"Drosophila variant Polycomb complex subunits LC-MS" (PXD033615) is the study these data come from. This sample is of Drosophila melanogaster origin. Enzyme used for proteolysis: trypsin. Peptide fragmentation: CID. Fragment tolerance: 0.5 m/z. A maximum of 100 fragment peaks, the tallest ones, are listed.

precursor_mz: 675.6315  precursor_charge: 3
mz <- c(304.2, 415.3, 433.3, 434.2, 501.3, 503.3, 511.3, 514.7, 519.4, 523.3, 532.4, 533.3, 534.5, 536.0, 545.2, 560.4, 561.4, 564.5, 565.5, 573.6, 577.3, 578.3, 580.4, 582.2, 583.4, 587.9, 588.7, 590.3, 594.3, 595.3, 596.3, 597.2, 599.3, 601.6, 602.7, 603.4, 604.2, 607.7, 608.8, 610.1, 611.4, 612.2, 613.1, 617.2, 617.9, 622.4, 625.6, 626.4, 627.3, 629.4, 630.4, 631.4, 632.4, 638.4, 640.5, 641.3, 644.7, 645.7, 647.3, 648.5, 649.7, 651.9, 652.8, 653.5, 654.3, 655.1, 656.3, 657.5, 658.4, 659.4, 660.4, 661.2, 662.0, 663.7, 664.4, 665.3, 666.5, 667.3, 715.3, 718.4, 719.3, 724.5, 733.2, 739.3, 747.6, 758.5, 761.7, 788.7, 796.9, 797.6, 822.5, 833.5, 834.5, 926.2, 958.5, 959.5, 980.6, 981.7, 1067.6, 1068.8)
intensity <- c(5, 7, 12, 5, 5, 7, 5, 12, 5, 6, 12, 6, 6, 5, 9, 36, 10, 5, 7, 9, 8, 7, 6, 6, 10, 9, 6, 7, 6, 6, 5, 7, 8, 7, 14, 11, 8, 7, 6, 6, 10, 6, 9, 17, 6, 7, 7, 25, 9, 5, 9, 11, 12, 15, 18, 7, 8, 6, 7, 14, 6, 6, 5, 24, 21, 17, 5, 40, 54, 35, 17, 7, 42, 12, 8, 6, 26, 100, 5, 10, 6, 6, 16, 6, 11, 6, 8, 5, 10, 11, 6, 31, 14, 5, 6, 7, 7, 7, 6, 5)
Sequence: VDRSDNAAESFDDAVEER
Confidence: almost certain, 99%
PTMs: none | Molecular formula: C81H125N25O36 | Bond coverage: 9 of 17 | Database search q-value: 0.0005 | Residues whose order the peaks leave open: V1-A7, A8-E9, E17-R18
What each peak is: y2 +ER (304.2), y3 +E (433.3), y4 +V (532.4), y5 +A (603.4), y6 +D (718.4), y7 +D (833.5), y8 +F (980.6), y9 +S (1067.6), b7 (758.5), b9 +AE (958.5), b14^2 (747.6), b15^2 +V (796.9), b11-H2O^2 (587.9), y6+i (719.3), y7+i (834.5), y9+i (1068.8)